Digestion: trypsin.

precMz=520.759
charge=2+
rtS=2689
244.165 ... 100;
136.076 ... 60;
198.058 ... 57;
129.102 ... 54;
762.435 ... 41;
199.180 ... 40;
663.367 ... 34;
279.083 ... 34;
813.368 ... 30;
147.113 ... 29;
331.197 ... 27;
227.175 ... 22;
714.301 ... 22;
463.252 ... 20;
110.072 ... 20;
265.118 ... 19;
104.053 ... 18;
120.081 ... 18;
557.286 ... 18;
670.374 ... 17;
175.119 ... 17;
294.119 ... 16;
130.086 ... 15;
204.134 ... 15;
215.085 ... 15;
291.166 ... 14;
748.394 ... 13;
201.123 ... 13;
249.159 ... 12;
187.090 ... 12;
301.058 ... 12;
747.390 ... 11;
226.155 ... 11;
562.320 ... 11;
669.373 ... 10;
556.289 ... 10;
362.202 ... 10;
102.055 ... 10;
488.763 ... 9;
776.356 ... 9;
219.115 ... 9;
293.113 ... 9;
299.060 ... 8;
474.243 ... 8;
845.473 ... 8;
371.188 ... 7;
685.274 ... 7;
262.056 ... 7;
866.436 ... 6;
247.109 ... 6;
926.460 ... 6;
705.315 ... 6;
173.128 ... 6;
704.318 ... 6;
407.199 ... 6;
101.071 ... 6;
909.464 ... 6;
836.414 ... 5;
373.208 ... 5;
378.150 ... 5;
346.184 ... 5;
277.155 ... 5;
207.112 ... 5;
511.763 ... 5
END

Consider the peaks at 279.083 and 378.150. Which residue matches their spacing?
The residue mass of valine (V) is 99.068, which matches the gap of 99.067.

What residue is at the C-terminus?
Lysine (K)

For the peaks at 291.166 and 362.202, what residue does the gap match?
Taking the difference yields 71.036, in agreement with alanine (A), residue mass 71.037.

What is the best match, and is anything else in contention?
MM[Oxidation]VTVTASGK (0.90); else M[Oxidation]MVTVTASGK (0.10)

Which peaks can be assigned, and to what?
129.102 y1-H2O
762.435 y8
663.367 y7
279.083 b2
147.113 y1
463.252 y5
104.053 M immonium
130.086 y1-NH3
204.134 y2
215.085 b2-CH4SO
291.166 y3
562.320 y6
362.202 y4
845.473 y9-CH4SO
909.464 y9
373.208 y8-NH3^2
378.150 b3

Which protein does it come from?
ER membrane protein complex subunit 1 (Emc1, Q8C7X2), residues 539 to 548.

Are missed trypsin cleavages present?
Missed cleavages: none.